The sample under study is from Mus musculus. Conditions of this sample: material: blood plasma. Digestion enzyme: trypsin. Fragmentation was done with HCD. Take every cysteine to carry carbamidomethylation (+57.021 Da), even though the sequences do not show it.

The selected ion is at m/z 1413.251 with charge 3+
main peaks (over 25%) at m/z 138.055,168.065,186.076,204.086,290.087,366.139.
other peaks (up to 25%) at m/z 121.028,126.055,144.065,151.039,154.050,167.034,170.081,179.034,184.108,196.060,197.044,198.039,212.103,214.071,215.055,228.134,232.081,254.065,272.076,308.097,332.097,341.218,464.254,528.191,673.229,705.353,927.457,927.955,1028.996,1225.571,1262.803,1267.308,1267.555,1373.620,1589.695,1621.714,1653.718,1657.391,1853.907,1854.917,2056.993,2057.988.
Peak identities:
| m/z | ion |
|---|---|
| 464.25 | y4 |
| 228.13 | b2 +NL |
| 341.22 | b3 +I |
| 1373.62 | b12-NH3 |
| 138.06 | oxonium HexNAc fragment |
| 144.07 | oxonium HexNAc fragment |
| 168.07 | oxonium HexNAc-2H2O |
| 186.08 | oxonium HexNAc-H2O |
| 204.09 | oxonium HexNAc |
| 366.14 | oxonium HexHexNAc |
| 528.19 | oxonium Hex2HexNAc |
| 927.46 | Y0^2+ |
| 1029.00 | Y1^2+ |
| 1853.91 | Y0 |
| 2056.99 | Y1 |
| 927.96 | Y0^2+ isotope |
| 1854.92 | Y0 isotope |
| 2057.99 | Y1 isotope |
Assignment: NLINDYVSNQTQGM[Oxidation]IK, glycosylated (about 2384 Da of glycan, composition uncertain) (probable)
Precursor neutral mass: 4236.731 Da